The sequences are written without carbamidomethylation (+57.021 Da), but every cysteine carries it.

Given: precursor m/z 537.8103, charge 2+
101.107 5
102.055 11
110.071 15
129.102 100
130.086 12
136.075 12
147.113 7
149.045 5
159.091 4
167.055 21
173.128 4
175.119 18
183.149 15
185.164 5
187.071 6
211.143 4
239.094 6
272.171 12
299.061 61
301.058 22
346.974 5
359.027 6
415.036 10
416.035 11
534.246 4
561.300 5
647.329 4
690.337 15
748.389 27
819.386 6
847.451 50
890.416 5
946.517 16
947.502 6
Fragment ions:
175.119 y1
534.246 y4
647.329 y5
748.389 y6
847.451 y7
946.517 y8
211.143 b2-17
101.107 a1
102.055 E immonium
Proposed peptide: KVVTLTEER [very high, 99%]
Formula: C46H83N13O16
Precursor mass error: -1.9 ppm
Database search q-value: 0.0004
Protein: Cytochrome c oxidase subunit 4 isoform 2, mitochondrial (Cox4i2, Q91W29)
Residues: 132-140
Species: Mus musculus
Measured neutral mass: 1073.606 Da

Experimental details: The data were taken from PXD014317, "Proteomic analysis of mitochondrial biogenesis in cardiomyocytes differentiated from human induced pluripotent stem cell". Species in the dataset: Homo sapiens and Mus musculus. Sample conditions: material: heart; time: neonatal (postnatal day 1); extract: mitochondria-enriched protein extract. Protein digestion was performed with trypsin. What were the spectra measured on? Q Exactive.